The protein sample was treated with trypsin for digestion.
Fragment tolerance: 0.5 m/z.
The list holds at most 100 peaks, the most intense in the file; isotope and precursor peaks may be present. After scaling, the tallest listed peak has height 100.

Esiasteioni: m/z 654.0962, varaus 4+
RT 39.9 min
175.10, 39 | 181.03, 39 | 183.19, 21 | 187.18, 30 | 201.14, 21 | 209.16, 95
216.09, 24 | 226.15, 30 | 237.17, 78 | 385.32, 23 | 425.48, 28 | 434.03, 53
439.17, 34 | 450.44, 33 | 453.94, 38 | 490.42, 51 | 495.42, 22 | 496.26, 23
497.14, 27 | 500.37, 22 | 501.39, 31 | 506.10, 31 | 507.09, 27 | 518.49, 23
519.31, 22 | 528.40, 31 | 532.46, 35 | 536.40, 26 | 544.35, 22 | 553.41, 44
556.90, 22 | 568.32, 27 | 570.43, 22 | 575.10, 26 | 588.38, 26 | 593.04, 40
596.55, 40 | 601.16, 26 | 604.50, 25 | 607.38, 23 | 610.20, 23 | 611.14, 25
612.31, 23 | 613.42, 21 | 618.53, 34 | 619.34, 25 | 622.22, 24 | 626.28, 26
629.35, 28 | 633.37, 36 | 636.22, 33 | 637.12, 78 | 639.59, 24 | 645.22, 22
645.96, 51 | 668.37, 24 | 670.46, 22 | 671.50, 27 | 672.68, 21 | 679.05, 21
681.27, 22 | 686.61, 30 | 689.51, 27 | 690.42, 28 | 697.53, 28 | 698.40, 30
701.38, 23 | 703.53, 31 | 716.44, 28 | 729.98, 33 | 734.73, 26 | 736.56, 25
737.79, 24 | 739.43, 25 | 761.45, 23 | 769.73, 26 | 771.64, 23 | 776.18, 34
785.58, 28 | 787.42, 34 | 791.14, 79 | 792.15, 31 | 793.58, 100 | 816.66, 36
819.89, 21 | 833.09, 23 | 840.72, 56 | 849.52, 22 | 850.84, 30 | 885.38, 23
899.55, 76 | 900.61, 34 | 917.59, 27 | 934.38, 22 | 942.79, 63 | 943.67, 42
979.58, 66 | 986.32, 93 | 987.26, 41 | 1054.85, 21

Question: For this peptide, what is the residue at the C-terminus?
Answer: R, arginine.

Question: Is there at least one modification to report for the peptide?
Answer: No, none.

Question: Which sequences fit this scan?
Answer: HVPTAHSGFVSTQISPRPQINPSR
Probability correct: 99%

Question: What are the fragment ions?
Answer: 175.10 (y1), 791.14 (y14++), 840.72 (y15++), 942.79 (y17++), 986.32 (y18++), 1054.85 (y19++), 703.53 (y19+++), 237.17 (b2), 506.10 (b5), 787.42 (b8), 934.38 (b9), 568.32 (y5-H2O), 209.16 (a2)

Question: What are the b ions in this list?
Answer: b2, b5, b8 and b9.

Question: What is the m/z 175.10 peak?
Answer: That's y1 at m/z 175.10, in other words the last residue (R), charge 1+.